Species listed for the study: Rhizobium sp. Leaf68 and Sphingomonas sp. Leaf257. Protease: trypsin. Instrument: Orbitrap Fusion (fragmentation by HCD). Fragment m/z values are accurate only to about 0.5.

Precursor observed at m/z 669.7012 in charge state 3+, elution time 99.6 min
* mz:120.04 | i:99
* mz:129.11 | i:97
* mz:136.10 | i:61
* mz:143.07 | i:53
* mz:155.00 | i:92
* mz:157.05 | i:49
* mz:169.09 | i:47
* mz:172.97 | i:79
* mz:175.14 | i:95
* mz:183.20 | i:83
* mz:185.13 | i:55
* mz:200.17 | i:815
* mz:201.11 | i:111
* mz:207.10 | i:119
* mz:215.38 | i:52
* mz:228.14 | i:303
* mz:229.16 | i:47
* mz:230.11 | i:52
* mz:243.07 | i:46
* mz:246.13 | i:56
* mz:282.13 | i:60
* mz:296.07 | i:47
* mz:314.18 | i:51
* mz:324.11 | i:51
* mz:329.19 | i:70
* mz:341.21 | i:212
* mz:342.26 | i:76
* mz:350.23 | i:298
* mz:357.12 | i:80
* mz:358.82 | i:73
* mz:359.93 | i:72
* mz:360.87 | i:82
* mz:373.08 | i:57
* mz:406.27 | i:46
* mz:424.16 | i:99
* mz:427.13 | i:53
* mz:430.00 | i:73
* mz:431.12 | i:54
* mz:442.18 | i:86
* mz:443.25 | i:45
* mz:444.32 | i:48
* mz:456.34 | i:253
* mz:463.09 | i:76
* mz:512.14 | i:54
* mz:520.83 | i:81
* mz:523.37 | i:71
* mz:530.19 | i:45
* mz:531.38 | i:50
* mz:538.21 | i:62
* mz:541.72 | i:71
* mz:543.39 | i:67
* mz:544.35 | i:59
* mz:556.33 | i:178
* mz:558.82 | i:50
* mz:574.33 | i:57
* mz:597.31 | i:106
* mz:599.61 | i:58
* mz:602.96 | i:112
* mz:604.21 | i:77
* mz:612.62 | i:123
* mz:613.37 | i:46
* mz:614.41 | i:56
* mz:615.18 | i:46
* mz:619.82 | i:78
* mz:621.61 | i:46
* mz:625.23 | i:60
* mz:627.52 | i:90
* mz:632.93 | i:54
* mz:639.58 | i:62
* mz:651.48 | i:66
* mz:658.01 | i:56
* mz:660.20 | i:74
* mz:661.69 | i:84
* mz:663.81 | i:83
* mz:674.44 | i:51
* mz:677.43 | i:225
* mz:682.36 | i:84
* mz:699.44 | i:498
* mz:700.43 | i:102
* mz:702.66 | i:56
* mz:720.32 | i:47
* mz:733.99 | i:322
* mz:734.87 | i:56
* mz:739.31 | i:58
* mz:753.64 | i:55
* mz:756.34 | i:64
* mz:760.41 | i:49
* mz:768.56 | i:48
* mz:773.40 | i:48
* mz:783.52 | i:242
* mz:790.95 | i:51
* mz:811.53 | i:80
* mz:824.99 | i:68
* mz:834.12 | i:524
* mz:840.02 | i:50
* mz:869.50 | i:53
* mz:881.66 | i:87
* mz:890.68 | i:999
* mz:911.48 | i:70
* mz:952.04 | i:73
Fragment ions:
175.14,y1 +R
246.13,y2 +A
531.38,y4 +ER
699.44,y6 +PA
350.23,y6^2
911.48,y8 +PD
456.34,y8^2
520.83,y9^2 +E
677.43,y12^2 +ELA
733.99,y13^2 +L
834.12,y15^2 +TV
890.68,y16^2 +L
228.14,b2 +NI
341.21,b3 +L
442.18,b4 +T
783.52,b7 +VLE
597.31,b11^2
682.36,y6-NH3
523.37,b5-H2O
200.17,a2
556.33,y10^2 or y15^3
881.66,b16^2 or y16-H2O^2
663.81,prec-H2O^3
700.43,y6 13C
Interpretation: NILTVLELAEPDPAERAR
Confidence in the match: confident, 99%
Formula: C87H147N25O29 | Calculated monoisotopic mass: 2006.0797 Da | Precursor error: +1.1 ppm | Bonds covered: 13 of 17